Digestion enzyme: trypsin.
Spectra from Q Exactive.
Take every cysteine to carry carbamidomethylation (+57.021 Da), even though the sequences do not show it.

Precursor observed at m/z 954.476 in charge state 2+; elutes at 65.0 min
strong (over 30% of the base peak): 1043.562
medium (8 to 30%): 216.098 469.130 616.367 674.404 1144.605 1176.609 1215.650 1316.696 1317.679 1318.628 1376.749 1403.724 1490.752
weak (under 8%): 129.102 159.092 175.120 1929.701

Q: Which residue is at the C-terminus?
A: R = arginine.

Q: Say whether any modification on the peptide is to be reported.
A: The answer is no.

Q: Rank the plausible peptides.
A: {"SQTTSSTATPSANPFAAIR": 0.99}

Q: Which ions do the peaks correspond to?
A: y1 = 175.120, b2 = 216.098, y6 = 674.404, y10 = 1043.562, y11 = 1144.605, y12 = 1215.650, y13 = 1316.696, y14 = 1403.724, y15 = 1490.752